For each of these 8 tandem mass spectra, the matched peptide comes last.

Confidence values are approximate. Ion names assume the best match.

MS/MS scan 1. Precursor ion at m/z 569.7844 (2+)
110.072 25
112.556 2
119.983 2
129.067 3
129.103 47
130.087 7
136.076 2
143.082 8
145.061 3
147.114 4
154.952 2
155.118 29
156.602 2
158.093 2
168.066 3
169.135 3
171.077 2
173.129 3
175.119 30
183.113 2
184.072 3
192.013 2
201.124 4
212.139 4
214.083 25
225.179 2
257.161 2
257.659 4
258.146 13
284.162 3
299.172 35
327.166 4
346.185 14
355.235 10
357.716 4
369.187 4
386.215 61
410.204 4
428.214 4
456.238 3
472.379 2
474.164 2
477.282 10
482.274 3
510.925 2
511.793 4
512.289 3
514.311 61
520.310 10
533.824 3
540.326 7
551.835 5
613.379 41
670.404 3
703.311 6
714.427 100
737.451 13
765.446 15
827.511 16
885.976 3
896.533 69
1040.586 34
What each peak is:
175.119  y1 +R
386.215  y3 +PN
514.311  y4 +K
613.379  y5 +V
714.427  y6 +T
357.716  y6²⁺
827.511  y7 +I
145.061  b2 +SG
158.093  y1-NH3
369.187  y3-NH3
896.533  y8-H3PO4
477.282  y9-H3PO4²⁺
214.083  b3-H3PO4
327.166  b4-H3PO4
428.214  b5-H3PO4
173.129  int. TV-CO
183.113  int. TV-H2O
201.124  int. TV
Best hit: SGS[Phospho]ITVKPNR
Probability correct: 0.99
Modifications: phosphorylation on S3
Elemental formula: C44H80N15O18P
Precursor error: -0.1 ppm
Share of listed intensity explained: 55%
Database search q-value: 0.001
Observed mass: 1137.554 Da
Order taken from the database: S1-G2, P8-N9

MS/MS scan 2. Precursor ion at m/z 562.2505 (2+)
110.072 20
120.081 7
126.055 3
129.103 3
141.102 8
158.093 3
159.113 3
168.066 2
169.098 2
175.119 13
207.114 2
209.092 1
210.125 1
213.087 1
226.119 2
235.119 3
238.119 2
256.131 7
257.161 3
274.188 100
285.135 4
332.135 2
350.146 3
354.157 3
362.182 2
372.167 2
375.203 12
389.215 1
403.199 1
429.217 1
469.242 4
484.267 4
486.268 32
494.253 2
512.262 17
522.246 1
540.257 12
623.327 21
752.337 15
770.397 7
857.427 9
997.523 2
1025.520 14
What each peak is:
175.119  y1 +R
274.188  y2 +V
389.215  y3 +D
486.268  y4 +P
623.327  y5 +H
770.397  y6 +F
857.427  y7 +S
429.217  y7²⁺
158.093  y1-NH3
257.161  y2-NH3
469.242  y4-NH3
169.098  b2-H3PO4
256.131  b3-H3PO4
403.199  b4-H3PO4
540.257  b5-H3PO4
752.337  b7-H3PO4
213.087  int. PD
235.119  int. HP
285.135  int. FH
350.146  int. HPD
354.157  int. SFH-H2O
372.167  int. SFH
110.072  immonium H
120.081  immonium F
Best hit: S[Phospho]VSFHPDVR
Probability correct: 0.99
Modifications: phosphorylation on S1
Elemental formula: C46H71N14O17P
Precursor error: +0.5 ppm
Share of listed intensity explained: 77%
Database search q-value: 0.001
Observed mass: 1122.486 Da
Order taken from the database: S1-V2

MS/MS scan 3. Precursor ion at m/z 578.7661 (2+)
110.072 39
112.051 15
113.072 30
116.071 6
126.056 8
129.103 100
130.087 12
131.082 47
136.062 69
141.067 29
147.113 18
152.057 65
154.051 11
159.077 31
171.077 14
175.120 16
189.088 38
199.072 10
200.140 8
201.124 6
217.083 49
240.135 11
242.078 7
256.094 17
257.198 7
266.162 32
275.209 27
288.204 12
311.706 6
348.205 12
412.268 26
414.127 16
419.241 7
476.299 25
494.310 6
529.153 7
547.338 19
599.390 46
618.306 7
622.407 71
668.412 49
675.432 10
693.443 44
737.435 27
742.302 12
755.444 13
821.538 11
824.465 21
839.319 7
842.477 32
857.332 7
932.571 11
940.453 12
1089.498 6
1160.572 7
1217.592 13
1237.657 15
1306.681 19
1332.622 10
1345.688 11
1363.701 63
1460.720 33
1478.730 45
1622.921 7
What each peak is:
175.120  y1 +R
288.204  y2 +I
599.390  y5 +PTI
940.453  y8 +SSS[Phospho]
217.083  b2 +SE
668.412  y6-H3PO4
755.444  y7-H3PO4
842.477  y8-H3PO4
199.072  b2-H2O
189.088  a2
Best hit: SESSS[Phospho]PTIIR
Probability correct: 0.98
Modifications: phosphorylation on S5
Elemental formula: C44H78N13O21P
Precursor error: +0.3 ppm
Share of listed intensity explained: 19%
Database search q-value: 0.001
Observed mass: 1155.518 Da
Order taken from the database: S1-E2, S3-S5, P6-I8

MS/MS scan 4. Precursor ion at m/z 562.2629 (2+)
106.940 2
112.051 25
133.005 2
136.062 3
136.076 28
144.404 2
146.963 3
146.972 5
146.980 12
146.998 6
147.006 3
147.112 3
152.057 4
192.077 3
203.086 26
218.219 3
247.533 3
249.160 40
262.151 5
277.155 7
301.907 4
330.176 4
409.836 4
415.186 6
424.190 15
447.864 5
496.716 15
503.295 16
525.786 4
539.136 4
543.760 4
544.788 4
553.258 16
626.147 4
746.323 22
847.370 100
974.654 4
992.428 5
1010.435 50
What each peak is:
262.151  y2 +SR
503.295  y4 +IQ
746.323  y5 +Y[Phospho]
847.370  y6 +T
424.190  y6²⁺
1010.435  y7 +Y
277.155  b2 +IY
415.186  y6-H2O²⁺
992.428  y7-H2O
496.716  y7-H2O²⁺
249.160  a2
553.258  p-H2O²⁺
136.076  immonium Y
Best hit: IYTY[Phospho]IQSR
Probability correct: 0.99
Modifications: phosphorylation on Y4
Elemental formula: C48H75N12O17P
Precursor error: +0.2 ppm
Share of listed intensity explained: 69%
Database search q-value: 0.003
Observed mass: 1122.511 Da
Order taken from the database: I5-Q6, S7-R8

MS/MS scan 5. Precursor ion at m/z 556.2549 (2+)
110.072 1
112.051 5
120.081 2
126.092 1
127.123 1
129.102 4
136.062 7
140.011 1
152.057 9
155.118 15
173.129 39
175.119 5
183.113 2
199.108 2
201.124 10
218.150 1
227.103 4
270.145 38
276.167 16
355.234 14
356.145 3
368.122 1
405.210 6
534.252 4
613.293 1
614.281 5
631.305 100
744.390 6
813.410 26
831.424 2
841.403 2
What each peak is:
175.119  y1 +R
276.167  y2 +T
405.210  y3 +E
534.252  y4 +E
631.305  y5 +P
744.390  y6 +I
201.124  b2 +SL
368.122  b3 +S[Phospho]
613.293  y5-H2O
614.281  y5-NH3
813.410  y7-H3PO4
183.113  b2-H2O
270.145  b3-H3PO4
173.129  a2
199.108  int. PE-CO
227.103  int. PE
356.145  int. PEE
Best hit: SLS[Phospho]IPEETR
Probability correct: 0.85
Competing matches: S[Phospho]LSIPEETR (prob. 0.15)
Localization is not certain.
Modifications: phosphorylation on S3
Elemental formula: C43H75N12O20P
Precursor error: -0.5 ppm
Share of listed intensity explained: 80%
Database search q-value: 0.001
Observed mass: 1110.495 Da
Order taken from the database: S1-L2

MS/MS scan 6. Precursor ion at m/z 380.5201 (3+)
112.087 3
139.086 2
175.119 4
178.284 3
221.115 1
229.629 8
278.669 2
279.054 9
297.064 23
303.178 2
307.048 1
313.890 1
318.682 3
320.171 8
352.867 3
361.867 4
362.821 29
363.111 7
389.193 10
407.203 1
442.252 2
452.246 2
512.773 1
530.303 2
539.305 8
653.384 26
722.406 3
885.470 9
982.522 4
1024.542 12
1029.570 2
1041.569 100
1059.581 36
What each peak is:
175.119  y1 +R
303.178  y2 +Q
278.669  y4²⁺ +PR
653.384  y5 +P
320.171  b2 +RY
442.252  y3-NH3
539.305  y4-NH3
318.682  y5-NH3²⁺
722.406  y6-H3PO4
885.470  y7-H3PO4
389.193  b3-H3PO4
112.087  immonium R-NH3
Best hit: RYS[Phospho]PPRQR
Probability correct: 0.99
Modifications: phosphorylation on S3
Elemental formula: C45H75N18O15P
Precursor error: -1.1 ppm
Share of listed intensity explained: 24%
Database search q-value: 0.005
Observed mass: 1138.538 Da
Order taken from the database: R1-Y2, P5-R6

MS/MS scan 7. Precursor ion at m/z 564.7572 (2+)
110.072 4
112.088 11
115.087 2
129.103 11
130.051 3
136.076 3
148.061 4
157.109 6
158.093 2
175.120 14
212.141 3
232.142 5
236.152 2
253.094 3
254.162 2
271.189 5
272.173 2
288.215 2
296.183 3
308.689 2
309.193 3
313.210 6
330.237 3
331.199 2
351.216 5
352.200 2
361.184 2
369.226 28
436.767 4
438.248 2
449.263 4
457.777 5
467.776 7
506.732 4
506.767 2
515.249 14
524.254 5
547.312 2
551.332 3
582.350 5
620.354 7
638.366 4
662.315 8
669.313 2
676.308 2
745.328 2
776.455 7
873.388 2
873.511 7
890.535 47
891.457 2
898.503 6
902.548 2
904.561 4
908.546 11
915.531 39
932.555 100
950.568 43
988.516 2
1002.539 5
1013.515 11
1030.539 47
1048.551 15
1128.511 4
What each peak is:
175.120  y1 +R
272.173  y2 +P
369.226  y3 +P
313.210  b2 +RR
157.109  y1-H2O
158.093  y1-NH3
254.162  y2-H2O
351.216  y3-H2O
352.200  y3-NH3
438.248  y4-H3PO4
551.332  y5-H3PO4
296.183  b2-NH3
662.315  b5-H3PO4
1128.511  p
112.088  immonium R-NH3
Best hit: RRS[Phospho]IS[Phospho]PPR
Probability correct: 0.90
Modifications: phosphorylation on S3 and phosphorylation on S5
Elemental formula: C40H75N17O17P2
Precursor error: -0.3 ppm
Share of listed intensity explained: 17%
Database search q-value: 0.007
Observed mass: 1127.500 Da
Order taken from the database: S3-S5

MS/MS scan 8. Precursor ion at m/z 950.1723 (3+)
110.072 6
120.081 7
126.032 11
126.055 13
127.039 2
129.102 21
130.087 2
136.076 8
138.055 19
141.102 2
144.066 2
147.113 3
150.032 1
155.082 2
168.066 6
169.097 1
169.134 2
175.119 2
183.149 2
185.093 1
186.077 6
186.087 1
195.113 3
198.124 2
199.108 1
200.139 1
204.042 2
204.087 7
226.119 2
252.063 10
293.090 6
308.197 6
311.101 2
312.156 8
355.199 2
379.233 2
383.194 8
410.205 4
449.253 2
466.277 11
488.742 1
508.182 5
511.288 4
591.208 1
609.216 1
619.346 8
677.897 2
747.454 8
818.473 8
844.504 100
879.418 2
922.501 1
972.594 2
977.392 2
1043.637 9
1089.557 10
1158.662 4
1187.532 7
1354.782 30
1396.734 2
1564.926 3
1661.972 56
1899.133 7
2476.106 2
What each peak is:
175.119  y1 +R
466.277  y4 +PPP
747.454  y7 +PAL
844.504  y8 +P
972.594  y9 +K
1043.637  y10 +A
1158.662  y11 +D
1354.782  y13 +PV
677.897  y13²⁺
1564.926  y15 +PL
1661.972  y16 +P
508.182  b4
977.392  b9
1187.532  b11 +PL
449.253  y4-NH3
198.124  b2-H3PO4
410.205  b4-H3PO4
879.418  b9-H3PO4
488.742  b10-H3PO4²⁺
1089.557  b11-H3PO4
1396.734  b14-H3PO4
141.102  int. PA-CO
155.082  int. GP
169.097  int. PA
195.113  int. PP
200.139  int. AK
308.197  int. PLP
312.156  int. PVD
355.199  int. SLGP
379.233  int. PPAL
383.194  int. PVDA
511.288  int. PVDAK
619.346  int. PPLPVD
Best hit: KS[Phospho]PDPDSLGPLPPLPVDAKPPALPPPR
Probability correct: 0.95
Modifications: phosphorylation on S2
Elemental formula: C128H207N32O39P
Precursor error: +0.5 ppm
Share of listed intensity explained: 65%
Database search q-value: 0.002
Observed mass: 2847.495 Da
Order taken from the database: K1-D4, P5-G9, P10-L11, P13-L14, P15-V16, P21-L23

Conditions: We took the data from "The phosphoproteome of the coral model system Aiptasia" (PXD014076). Organism of origin: Exaiptasia diaphana. Peptides were generated by digestion with trypsin. Where isotope peaks gave a fragment's charge, it was converted to its singly charged m/z.